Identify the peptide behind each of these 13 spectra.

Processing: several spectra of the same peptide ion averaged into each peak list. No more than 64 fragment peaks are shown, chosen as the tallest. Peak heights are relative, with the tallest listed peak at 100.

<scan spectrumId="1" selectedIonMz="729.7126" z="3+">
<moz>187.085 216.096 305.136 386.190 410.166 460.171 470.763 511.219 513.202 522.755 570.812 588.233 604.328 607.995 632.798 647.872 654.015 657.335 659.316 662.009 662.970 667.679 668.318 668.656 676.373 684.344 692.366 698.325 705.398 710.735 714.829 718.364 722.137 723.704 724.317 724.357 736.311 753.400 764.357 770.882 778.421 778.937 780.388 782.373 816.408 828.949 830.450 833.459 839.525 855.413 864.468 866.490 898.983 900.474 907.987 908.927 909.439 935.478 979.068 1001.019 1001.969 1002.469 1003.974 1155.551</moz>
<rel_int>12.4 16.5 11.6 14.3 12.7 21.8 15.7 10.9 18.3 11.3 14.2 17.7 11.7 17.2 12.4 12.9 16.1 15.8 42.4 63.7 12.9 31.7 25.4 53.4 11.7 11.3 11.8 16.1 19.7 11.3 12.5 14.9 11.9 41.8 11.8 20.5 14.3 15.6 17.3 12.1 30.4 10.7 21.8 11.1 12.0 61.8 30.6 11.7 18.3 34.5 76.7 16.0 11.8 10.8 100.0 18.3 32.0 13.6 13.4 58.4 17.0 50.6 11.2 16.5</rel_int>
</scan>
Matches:
  GEWSATFDFLGHNAPIVVVK - very likely
Calculated monoisotopic mass: 2186.1160 Da
Residues whose order the peaks leave open: G1-E2, F7-H12, N13-K20
Peak labels: 410.166 is internal FDF; 460.171 is b4+; 511.219 is internal TFDF; 513.202 is b5-H2O+; 667.679 is y18+++; 723.704 is prec-H2O+++; 778.421 is y14++; 828.949 is y15++; 839.525 is y8+; 864.468 is y16++; 898.983 is y17-H2O++; 907.987 is y17++; 1001.019 is y18++

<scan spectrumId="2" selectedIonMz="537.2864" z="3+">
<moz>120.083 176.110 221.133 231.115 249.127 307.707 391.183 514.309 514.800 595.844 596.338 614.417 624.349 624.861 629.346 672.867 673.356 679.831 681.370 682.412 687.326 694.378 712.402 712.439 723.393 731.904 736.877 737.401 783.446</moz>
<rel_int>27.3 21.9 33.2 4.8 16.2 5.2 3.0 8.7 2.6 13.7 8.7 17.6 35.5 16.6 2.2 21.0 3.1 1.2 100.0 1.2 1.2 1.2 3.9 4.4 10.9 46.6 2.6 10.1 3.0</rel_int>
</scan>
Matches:
  FTNGYNLADLVARR - very likely
Calculated monoisotopic mass: 1608.8372 Da
Residues whose order the peaks leave open: N6-D9, L10-R14
Peak labels: 120.083 is F immonium; 221.133 is a2+; 231.115 is b2-H2O+; 249.127 is b2+; 307.707 is y5++; 514.309 is y9++; 595.844 is y10++; 596.338 is y10++ isotope; 614.417 is y5+; 624.349 is y11++; 624.861 is y11++ isotope; 672.867 is y12-NH3++; 681.370 is y12++; 712.402 is y6-NH3+; 723.393 is y13-NH3++; 731.904 is y13++; 783.446 is y7-NH3+

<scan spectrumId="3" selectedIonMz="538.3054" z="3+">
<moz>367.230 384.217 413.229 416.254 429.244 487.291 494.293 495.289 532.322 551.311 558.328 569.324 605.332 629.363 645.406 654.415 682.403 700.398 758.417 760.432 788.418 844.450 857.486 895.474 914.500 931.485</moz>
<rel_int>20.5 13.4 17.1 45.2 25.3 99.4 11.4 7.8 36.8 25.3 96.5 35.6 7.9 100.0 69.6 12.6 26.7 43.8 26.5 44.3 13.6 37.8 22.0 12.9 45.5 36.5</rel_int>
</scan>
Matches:
  EGLLVGISSGAAAAAAVR - near certain
Calculated monoisotopic mass: 1611.8944 Da
Residues whose order the peaks leave open: G2-L4, V5-G6, S9-G10, A15-R18
Peak labels: 413.229 is b4+; 416.254 is y4+; 487.291 is y5+; 494.293 is b5-H2O+; 495.289 is y17+++; 558.328 is y6+; 569.324 is b6+; 629.363 is y7+; 654.415 is a7+; 682.403 is b7+; 700.398 is y8+; 844.450 is y10+; 895.474 is b10-H2O+; 931.485 is y11+

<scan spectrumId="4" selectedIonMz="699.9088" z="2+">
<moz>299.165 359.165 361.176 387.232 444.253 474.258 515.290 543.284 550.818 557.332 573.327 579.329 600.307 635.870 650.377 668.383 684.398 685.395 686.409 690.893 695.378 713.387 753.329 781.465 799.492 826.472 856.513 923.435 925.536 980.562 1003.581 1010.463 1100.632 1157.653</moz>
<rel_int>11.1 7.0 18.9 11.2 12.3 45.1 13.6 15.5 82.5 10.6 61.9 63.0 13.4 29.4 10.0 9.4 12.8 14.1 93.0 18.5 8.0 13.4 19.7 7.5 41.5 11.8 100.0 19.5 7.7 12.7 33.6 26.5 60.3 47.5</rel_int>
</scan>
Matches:
  GALGPFGLLVLADR - near certain
Calculated monoisotopic mass: 1397.8031 Da
Residues whose order the peaks leave open: G1-A2, A12-R14
Peak labels: 299.165 is b4+; 359.165 is internal GPFG; 361.176 is y3+; 474.258 is y4+; 515.290 is a6+; 543.284 is b6+; 550.818 is y10++; 573.327 is y5+; 579.329 is y11++; 600.307 is b7+; 635.870 is y12++; 685.395 is a8+; 686.409 is y6+; 690.893 is prec-H2O++; 695.378 is b8-H2O+; 713.387 is b8+; 799.492 is y7+; 826.472 is b9+; 856.513 is y8+; 925.536 is b10+; 1003.581 is y9+; 1100.632 is y10+; 1157.653 is y11+

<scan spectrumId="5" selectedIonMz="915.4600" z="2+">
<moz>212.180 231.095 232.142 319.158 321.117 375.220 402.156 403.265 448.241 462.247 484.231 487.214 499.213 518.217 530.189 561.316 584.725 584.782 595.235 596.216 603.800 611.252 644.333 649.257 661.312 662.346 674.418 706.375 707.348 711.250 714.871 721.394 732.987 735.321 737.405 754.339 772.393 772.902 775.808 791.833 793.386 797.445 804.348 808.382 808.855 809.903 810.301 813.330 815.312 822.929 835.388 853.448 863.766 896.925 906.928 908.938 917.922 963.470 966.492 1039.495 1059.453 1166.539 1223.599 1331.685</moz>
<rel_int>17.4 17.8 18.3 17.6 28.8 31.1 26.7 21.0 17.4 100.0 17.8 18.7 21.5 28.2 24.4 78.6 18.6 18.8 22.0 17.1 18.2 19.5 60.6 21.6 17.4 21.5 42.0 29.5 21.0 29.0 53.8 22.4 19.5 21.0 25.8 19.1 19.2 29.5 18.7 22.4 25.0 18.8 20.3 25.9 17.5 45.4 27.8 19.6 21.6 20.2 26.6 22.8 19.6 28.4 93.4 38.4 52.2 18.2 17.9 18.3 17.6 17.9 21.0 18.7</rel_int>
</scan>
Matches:
  EGTNPNDSVELLVSLDK - very likely
Calculated monoisotopic mass: 1828.9054 Da
Residues whose order the peaks leave open: E1-N4, N6-S8, V9-L12, L15-K17
Peak labels: 375.220 is y3+; 402.156 is b4+; 462.247 is y4+; 499.213 is b5+; 561.316 is y5+; 595.235 is b6-H2O+; 596.216 is b6-NH3+; 711.250 is b7-NH3+; 714.871 is y13++; 815.312 is b8+; 906.928 is prec-NH3++; 1331.685 is y12+

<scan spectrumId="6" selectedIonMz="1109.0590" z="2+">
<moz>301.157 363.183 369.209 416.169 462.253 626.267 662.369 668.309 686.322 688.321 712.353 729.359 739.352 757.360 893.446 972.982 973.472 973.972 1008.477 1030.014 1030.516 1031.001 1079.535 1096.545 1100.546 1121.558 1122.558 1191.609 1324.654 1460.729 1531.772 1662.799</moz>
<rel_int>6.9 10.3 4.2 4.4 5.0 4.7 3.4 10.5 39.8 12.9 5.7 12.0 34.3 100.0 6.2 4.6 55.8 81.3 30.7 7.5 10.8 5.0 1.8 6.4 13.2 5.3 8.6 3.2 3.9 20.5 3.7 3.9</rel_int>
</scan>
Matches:
  GTLPWMAPELLN[+0.9840]GSSSLVSEK - near certain
Calculated monoisotopic mass: 2216.1035 Da
Residues whose order the peaks leave open: G1-T2, P8-L10, G13-S15, S16-L17, S19-K21
Peak labels: 363.183 is y3+; 369.209 is b4+; 462.253 is y4+; 662.369 is y6+; 668.309 is b6-H2O+; 686.322 is b6+; 729.359 is a7+; 739.352 is b7-H2O+; 757.360 is b7+; 893.446 is y9+; 973.472 is y18++; 973.972 is y18++ isotope; 1008.477 is y10+; 1030.014 is y19++; 1030.516 is y19++ isotope; 1031.001 is y19++ 2nd isotope; 1096.545 is b10+; 1100.546 is prec-NH3++; 1121.558 is y11+; 1191.609 is b11-H2O+; 1324.654 is b12+; 1460.729 is y14+; 1531.772 is y15+; 1662.799 is y16+

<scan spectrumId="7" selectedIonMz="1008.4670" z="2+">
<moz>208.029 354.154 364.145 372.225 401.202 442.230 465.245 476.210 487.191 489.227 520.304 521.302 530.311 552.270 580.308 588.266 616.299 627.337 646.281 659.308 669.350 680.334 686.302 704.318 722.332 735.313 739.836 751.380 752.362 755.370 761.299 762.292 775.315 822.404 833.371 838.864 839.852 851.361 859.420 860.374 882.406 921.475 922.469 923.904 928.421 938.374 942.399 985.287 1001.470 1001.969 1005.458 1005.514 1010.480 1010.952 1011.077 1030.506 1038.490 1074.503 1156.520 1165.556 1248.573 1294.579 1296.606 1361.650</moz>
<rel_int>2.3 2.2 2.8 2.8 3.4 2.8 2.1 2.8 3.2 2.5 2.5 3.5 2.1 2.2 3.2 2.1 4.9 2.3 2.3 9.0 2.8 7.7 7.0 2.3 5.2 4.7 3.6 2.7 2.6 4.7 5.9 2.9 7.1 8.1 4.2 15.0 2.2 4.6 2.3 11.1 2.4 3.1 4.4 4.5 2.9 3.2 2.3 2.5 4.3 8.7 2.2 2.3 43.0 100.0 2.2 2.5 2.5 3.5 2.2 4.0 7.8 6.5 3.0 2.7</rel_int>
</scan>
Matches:
  EAYSASLEEDVAAC[+57.0215]PLYK - very likely
Calculated monoisotopic mass: 2014.9194 Da
Residues whose order the peaks leave open: E1-Y3, S4-L7, E9-D10, P15-K18
Peak labels: 364.145 is b3+; 520.304 is y4+; 680.334 is y5+; 722.332 is b7+; 751.380 is y6+; 822.404 is y7+; 833.371 is b8-H2O+; 851.361 is b8+; 921.475 is y8+; 1165.556 is y10+; 1294.579 is y11+

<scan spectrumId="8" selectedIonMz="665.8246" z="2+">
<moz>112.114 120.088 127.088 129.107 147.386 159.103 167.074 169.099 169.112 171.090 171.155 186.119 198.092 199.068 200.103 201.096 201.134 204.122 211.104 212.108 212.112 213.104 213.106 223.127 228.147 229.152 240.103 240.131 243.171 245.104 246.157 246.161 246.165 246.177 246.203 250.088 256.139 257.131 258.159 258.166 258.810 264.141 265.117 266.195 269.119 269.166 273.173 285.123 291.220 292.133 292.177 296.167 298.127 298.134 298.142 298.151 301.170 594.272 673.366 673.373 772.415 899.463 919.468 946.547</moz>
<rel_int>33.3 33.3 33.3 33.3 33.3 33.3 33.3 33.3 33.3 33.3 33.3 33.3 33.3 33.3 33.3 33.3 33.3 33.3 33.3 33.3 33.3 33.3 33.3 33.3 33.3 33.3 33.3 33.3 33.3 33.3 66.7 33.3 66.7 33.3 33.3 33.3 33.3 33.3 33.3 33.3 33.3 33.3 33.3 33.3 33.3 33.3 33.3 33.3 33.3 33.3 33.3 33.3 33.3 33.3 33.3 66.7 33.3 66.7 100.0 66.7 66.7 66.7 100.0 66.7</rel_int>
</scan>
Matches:
  GGPAEM[+15.9949]VAGALDAR - very likely
Calculated monoisotopic mass: 1329.6347 Da
Residues whose order the peaks leave open: G1-P3, A4-E5, M6-V7, A8-D12, A13-R14
Peak labels: 212.108 is b3+; 228.147 is y2-H2O+; 246.157 is y2+; 673.366 is y7+; 919.468 is y9+

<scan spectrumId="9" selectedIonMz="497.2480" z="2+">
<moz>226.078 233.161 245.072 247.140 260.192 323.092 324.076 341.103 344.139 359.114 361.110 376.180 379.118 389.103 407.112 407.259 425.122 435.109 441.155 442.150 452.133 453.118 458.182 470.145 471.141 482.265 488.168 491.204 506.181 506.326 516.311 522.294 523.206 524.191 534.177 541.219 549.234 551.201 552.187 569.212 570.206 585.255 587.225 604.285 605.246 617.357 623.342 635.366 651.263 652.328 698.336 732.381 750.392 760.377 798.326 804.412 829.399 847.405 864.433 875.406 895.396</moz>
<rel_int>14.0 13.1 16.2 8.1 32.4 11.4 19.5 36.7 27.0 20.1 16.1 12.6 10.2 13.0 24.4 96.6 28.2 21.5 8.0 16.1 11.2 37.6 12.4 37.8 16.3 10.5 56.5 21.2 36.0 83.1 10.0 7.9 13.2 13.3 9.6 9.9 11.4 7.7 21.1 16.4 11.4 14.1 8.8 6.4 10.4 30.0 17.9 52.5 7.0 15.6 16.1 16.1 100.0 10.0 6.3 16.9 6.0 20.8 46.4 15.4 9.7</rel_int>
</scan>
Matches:
  ENDEVFIK - near certain
Calculated monoisotopic mass: 992.4815 Da
Residues whose order the peaks leave open: I7-K8
Peak labels: 226.078 is b2-H2O+; 245.072 is internal DE; 247.140 is internal VF; 260.192 is y2+; 341.103 is b3-H2O+; 344.139 is internal DEV; 359.114 is b3+; 376.180 is internal EVF; 407.259 is y3+; 458.182 is internal NDEV; 470.145 is b4-H2O+; 471.141 is b4-H2O+ isotope; 491.204 is internal DEVF; 506.326 is y4+; 569.212 is b5-H2O+; 570.206 is b5-H2O+ isotope; 587.225 is b5+; 617.357 is y5-H2O+; 635.366 is y5+; 732.381 is y6-H2O+; 750.392 is y6+; 847.405 is y7-NH3+; 864.433 is y7+

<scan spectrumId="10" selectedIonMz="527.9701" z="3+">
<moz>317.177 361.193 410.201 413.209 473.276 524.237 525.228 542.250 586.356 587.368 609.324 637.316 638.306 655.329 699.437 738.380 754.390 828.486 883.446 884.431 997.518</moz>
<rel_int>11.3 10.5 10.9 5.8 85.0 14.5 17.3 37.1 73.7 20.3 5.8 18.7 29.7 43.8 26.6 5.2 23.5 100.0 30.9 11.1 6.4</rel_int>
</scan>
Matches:
  EGIQNIVEIIIANR - very likely
Calculated monoisotopic mass: 1580.8886 Da
Residues whose order the peaks leave open: E1-N5, I11-R14
Peak labels: 410.201 is b4-H2O+; 413.209 is internal GIQN; 473.276 is y4+; 524.237 is b5-H2O+; 525.228 is b5-NH3+; 542.250 is b5+; 586.356 is y5+; 587.368 is y5+ isotope; 637.316 is b6-H2O+; 638.306 is b6-NH3+; 655.329 is b6+; 699.437 is y6+; 754.390 is b7+; 828.486 is y7+; 883.446 is b8+

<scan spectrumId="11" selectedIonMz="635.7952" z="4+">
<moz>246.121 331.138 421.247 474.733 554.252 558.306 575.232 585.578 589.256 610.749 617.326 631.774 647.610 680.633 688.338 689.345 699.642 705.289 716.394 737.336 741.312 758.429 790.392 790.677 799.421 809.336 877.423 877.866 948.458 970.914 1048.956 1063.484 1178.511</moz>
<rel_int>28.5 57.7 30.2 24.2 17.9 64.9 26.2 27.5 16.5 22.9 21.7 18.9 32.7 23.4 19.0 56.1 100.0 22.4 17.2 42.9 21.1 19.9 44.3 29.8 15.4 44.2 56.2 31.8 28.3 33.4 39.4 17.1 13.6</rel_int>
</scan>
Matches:
  GLC[+57.0215]LGVSVHHAAC[+57.0215]DDASTMHFVR - near certain
Calculated monoisotopic mass: 2539.1519 Da
Residues whose order the peaks leave open: G1-L2, S7-V8, H10-A11, A12-C13, F21-R23
Peak labels: 331.138 is b3+; 421.247 is y3+; 474.733 is y8++; 558.306 is y4+; 585.578 is y15+++; 647.610 is y17+++; 680.633 is y18+++; 689.345 is y5+; 699.642 is y19+++; 705.289 is y12++; 737.336 is y20+++; 790.392 is y6+; 790.677 is y21+++; 809.336 is y14++; 877.423 is y7+; 877.866 is y15++; 948.458 is y8+; 970.914 is y17++; 1048.956 is y19++; 1063.484 is y9+; 1178.511 is y10+

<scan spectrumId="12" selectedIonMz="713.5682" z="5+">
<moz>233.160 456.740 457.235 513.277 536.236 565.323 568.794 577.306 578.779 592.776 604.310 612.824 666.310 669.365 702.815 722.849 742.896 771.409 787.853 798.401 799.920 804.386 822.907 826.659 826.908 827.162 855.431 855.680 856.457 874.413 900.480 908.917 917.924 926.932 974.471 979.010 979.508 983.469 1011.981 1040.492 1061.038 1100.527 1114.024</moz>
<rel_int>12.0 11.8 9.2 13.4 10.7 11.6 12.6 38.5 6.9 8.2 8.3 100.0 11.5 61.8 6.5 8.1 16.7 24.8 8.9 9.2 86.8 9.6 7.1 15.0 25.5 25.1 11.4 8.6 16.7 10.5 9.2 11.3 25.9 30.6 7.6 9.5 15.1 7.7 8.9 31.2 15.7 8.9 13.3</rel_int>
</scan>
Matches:
  FLDSMNIHHVHIYGTSLGGFLAQIFAEHRPR - very likely
Calculated monoisotopic mass: 3562.8044 Da
Residues whose order the peaks leave open: F1-H11, G14-S16, F25-E27, H28-R31
Peak labels: 233.160 is a2+; 456.740 is y7++; 457.235 is y7++ isotope; 513.277 is y8++; 565.323 is y4+; 568.794 is y9-NH3++; 577.306 is y9++; 604.310 is y10-NH3++; 612.824 is y10++; 666.310 is b11++; 669.365 is y11++; 722.849 is b12++; 742.896 is y12++; 771.409 is y13++; 799.920 is y14++; 804.386 is b13++; 856.457 is y15++; 874.413 is b15-H2O++; 917.924 is b16-H2O++; 926.932 is b16++; 974.471 is b17-H2O++; 979.010 is y18++; 979.508 is y18++ isotope; 983.469 is b17++; 1011.981 is b18++; 1040.492 is b19++; 1114.024 is b20++

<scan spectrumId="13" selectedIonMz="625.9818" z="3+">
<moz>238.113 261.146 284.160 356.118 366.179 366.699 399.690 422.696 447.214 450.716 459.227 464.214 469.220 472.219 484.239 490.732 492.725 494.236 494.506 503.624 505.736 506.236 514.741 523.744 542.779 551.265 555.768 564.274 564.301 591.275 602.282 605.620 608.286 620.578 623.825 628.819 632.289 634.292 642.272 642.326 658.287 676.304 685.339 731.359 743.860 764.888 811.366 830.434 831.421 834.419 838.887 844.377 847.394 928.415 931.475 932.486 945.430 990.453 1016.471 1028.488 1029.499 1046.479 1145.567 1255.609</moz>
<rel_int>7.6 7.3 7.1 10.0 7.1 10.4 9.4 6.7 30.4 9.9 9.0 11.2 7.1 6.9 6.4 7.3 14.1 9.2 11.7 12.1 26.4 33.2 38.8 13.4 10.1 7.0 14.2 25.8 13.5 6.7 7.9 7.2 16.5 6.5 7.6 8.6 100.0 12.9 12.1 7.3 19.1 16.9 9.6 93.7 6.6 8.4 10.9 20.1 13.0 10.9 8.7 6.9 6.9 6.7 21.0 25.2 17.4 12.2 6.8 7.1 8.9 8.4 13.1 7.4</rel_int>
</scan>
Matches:
  GHHLGSSPATTVVGQGEGGK - very likely
Calculated monoisotopic mass: 1874.9235 Da
Residues whose order the peaks leave open: G1-S7, P8-A9, G14-Q15, G18-K20
Peak labels: 261.146 is y3+; 366.179 is y8++; 422.696 is b9++; 447.214 is y5+; 464.214 is b10-H2O++; 484.239 is b5-H2O+; 514.741 is b11-H2O++; 523.744 is b11++; 564.274 is b12-H2O++; 632.289 is y7+; 642.326 is b14-H2O++; 658.287 is b7-H2O+; 676.304 is b7+; 731.359 is y8+; 743.860 is b16++; 830.434 is y9+; 844.377 is b9+; 931.475 is y10+; 945.430 is b10+; 1028.488 is b11-H2O+; 1029.499 is b11-H2O+ isotope; 1046.479 is b11+; 1145.567 is b12+

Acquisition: In terms of species, the sample is from Zea mays. Fragmentation = CID.